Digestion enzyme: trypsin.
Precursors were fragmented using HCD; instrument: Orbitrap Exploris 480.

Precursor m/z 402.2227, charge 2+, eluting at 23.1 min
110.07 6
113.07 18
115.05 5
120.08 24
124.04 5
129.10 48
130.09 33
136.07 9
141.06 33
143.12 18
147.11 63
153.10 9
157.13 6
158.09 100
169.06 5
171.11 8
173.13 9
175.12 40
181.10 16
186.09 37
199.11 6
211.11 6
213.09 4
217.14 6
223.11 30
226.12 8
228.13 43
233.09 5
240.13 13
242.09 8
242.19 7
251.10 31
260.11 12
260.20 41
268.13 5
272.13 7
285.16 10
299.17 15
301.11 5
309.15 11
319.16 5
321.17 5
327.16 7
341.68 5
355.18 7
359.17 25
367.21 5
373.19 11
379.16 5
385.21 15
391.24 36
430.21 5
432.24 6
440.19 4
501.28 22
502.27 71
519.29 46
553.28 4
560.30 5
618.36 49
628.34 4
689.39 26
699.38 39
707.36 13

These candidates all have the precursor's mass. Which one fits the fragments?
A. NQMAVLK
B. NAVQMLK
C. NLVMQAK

Answer: B
Series b and y, matched ions: 3 for A, 8 for B and 3 for C.

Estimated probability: 99%
Annotated peaks:
| m/z | ion |
|---|---|
| 158.09 | a2 |
| 502.27 | y4-NH3 |
| 147.11 | y1 |
| 618.36 | y5 |
| 129.10 | y1-H2O |
| 519.29 | y4 |
| 228.13 | int VQ |
| 260.20 | y2 |
| 186.09 | b2 |
| 391.24 | y3 |
| 130.09 | y1-NH3 |
| 689.39 | y6 |
| 359.17 | int VQM |
| 501.28 | y4-H2O |
| 143.12 | int AV-CO |
| 299.17 | int AVQ |
| 260.11 | int QM |
| 373.19 | int QML |
| 285.16 | b3 |
| 171.11 | int AV |
| 242.19 | y2-H2O |
| 430.21 | int AVQM |
| 268.13 | b3-NH3 |
| 169.06 | b2-NH3 |